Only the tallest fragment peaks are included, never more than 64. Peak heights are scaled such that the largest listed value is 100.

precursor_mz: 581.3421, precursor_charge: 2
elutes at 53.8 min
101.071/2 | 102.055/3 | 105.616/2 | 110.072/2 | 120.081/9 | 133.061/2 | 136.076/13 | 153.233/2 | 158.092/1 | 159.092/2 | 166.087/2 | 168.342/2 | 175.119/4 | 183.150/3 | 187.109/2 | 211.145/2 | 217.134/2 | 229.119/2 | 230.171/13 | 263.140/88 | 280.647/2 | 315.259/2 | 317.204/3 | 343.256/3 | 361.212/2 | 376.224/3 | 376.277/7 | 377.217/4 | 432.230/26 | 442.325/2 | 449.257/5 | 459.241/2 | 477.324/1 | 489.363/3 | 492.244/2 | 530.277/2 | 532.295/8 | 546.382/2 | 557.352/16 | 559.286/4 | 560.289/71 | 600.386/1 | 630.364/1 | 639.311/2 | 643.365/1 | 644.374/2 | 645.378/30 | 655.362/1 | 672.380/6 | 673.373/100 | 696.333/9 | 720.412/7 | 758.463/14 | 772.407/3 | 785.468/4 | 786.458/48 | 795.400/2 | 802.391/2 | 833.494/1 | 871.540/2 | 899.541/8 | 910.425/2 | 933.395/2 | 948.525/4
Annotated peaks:
* 166.087 = y1
* 263.140 = y2
* 376.224 = y3
* 317.204 = b1
* 432.230 = b2
* 560.289 = b3
* 673.373 = b4
* 786.458 = b5
* 899.541 = b6
* 655.362 = b4-H2O
* 532.295 = a3
* 645.378 = a4
* 758.463 = a5
* 183.150 = int LP-CO
* 211.145 = int LP
* 101.071 = imm Q
* 120.081 = imm F
* 230.171 = tag ion
Sequence: (+229.16)-SDQLILPF (very high)
Modifications: a TMT 6/10/11-plex tag on the N-terminus | Formula: C52[13C]4H89N10[15N]O15 | Calculated mass: 1160.6644 Da | Error: +4.5 ppm | Share of listed intensity explained: 74% | Backbone bonds with an ion: 7 of 7 | Source protein: Versican core protein (VCAN, P13611) | Observed mass: 1160.670 Da

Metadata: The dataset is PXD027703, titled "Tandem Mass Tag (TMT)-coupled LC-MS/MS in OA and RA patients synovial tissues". Species of origin: Homo sapiens. Recorded for this sample: run type: fraction series; material: synovial tissue; mixed groups: rheumatoid arthritis pools and osteoarthritis pools; extract: high pH reversed-phase peptide fraction. Enzyme used for proteolysis: trypsin. Recorded with HCD fragmentation (instrument: Q Exactive).